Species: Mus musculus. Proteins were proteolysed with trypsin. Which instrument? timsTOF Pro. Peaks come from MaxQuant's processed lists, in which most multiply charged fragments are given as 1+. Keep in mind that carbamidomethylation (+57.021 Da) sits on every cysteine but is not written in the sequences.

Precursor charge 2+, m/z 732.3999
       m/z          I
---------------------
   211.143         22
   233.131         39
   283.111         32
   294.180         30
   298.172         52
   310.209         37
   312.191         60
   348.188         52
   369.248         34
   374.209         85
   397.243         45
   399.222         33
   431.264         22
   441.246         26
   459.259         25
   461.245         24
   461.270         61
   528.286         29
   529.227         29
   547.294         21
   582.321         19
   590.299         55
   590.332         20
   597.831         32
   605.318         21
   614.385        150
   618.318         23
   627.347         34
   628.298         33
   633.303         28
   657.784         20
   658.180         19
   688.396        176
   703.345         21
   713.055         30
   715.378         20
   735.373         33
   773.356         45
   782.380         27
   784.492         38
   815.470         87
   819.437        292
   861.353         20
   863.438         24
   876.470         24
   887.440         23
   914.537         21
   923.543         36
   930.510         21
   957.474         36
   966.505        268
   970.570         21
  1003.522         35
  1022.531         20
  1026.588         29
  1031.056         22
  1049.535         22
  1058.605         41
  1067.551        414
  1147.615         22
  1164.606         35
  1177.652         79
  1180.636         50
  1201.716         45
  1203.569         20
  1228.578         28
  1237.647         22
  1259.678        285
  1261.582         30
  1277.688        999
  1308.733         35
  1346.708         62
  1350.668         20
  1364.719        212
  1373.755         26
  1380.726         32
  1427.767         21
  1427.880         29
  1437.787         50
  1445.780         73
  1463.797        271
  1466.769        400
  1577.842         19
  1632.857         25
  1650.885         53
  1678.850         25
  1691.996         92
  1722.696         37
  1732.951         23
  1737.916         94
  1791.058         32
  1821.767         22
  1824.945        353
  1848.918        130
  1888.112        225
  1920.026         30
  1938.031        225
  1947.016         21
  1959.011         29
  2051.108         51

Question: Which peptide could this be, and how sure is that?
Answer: VSPLTFMVQLSNK
Match probability: 99%
Alternative assignments: none found

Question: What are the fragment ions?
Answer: int(PL) = 211.143 | int(PLT-H2O) = 294.180 | int(SPL) = 298.172 | int(PLT) = 312.191 | y3 = 348.188 | a4 = 369.248 | b4 = 397.243 | int(SPLT) = 399.222 | int(PLTF) = 459.259 | y4 = 461.270 | int(PLTFM) = 590.299 | b6-H2O = 627.347 | y6 = 688.396 | y7 = 819.437 | y8 = 966.505 | b9 = 1003.522 | y9-H2O = 1049.535 | y9 = 1067.551 | y10 = 1180.636 | y11-H2O = 1259.678 | y11 = 1277.688 | y12-H2O = 1346.708 | y12 = 1364.719 | prec = 1463.797

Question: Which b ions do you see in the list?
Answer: b4 and b9.

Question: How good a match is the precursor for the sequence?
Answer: Calculated m/z: 732.4000; error: -0.1 ppm.

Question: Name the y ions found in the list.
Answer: y3, y4, y6, y7, y8, y9, y10, y11 and y12.